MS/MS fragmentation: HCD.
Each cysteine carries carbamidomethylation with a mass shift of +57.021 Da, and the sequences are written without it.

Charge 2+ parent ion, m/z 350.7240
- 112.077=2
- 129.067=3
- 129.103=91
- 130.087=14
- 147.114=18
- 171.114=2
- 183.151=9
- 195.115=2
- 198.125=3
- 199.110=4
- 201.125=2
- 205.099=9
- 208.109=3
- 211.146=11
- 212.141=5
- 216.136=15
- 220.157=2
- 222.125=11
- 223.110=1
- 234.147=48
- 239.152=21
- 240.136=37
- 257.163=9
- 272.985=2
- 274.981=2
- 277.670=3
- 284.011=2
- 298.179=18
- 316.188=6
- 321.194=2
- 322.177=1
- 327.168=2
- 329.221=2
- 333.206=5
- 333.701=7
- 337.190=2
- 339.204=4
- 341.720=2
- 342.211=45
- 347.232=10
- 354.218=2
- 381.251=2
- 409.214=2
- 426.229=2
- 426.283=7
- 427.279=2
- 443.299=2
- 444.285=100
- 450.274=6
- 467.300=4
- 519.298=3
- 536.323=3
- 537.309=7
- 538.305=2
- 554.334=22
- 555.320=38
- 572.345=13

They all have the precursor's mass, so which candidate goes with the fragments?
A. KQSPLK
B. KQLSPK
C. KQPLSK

Answer: C (KQPLSK). Matched ions (b and y): 6 for A, 6 for B and 10 for C.

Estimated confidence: very strong
Interpreted peaks: 444.285 -> y4, 129.103 -> y1-H2O, 234.147 -> y2, 342.211 -> parent-NH3(2+), 555.320 -> y5-NH3, 240.136 -> b2-NH3, 554.334 -> b5, 239.152 -> b2-H2O, 298.179 -> internal-PLS, 147.114 -> y1, 216.136 -> y2-H2O, 130.087 -> y1-NH3, 572.345 -> y5, 211.146 -> internal-PL, 347.232 -> y3, 257.163 -> b2, 183.151 -> internal-PL-CO, 537.309 -> b5-NH3, 450.274 -> b4-NH3, 467.300 -> b4, 339.204 -> internal-QPL, 536.323 -> b5-H2O, 277.670 -> b5(2+), 201.125 -> internal-LS, 341.720 -> parent-H2O(2+), 337.190 -> b3-NH3, 354.218 -> b3, 329.221 -> y3-H2O